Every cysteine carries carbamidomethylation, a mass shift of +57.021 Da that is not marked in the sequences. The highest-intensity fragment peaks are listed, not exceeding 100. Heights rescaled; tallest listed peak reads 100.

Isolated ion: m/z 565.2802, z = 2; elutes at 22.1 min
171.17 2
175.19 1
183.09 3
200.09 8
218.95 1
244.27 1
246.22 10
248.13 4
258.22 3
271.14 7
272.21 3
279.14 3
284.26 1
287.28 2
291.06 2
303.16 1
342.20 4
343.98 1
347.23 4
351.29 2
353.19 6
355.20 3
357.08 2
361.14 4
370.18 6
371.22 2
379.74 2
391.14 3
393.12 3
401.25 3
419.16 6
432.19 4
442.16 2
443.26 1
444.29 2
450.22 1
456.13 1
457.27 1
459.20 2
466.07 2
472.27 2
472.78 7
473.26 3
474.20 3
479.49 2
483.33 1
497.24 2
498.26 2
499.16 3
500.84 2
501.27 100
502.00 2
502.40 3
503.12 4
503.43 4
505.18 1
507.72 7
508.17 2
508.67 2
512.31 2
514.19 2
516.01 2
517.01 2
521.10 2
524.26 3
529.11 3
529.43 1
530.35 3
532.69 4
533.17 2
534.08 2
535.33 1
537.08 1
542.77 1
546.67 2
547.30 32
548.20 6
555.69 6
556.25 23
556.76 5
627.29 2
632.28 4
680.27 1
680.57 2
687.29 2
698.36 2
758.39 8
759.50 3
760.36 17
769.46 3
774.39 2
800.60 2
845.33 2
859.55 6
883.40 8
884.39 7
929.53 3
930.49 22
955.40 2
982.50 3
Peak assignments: 246.22 is y2; 361.14 is y3; 432.19 is y4; 632.28 is y6; 760.36 is y7; 930.49 is y9; 200.09 is b2; 271.14 is b3; 370.18 is b4; 698.36 is b7; 769.46 is b8; 183.09 is b2-NH3; 353.19 is b4-NH3; 342.20 is a4; 556.25 is parent-H2O^2+; 371.22 is b4 iso1
Match: AQAVQEAADAR
ID confidence: high
Modified residues: none; Elemental formula: C45H76N16O18; Calculated monoisotopic mass: 1128.5523 Da; Precursor mass error: -5.8 ppm; Bond coverage: 7 of 10; Protein: Ubiquitin-like domain-containing protein (AB1Y20_019275, A0AB34JUI3); Protein's organism: Prymnesium parvum; Neutral mass: 1128.546 Da

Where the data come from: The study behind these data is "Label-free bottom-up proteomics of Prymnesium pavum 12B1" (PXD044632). The biological source of the sample is Prymnesium parvum. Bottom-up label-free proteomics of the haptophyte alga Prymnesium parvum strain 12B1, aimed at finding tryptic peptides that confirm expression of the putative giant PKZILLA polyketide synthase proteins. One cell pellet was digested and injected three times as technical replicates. Sample details: strain: 12B1; material: lyophilized cell pellet; extract: tryptic peptides (urea/SDS lysate). The proteins had been digested by trypsin. The measurements used Orbitrap Fusion as the mass spectrometer and CID for fragmentation. Fragment masses are of low resolution, good to about 0.5 m/z.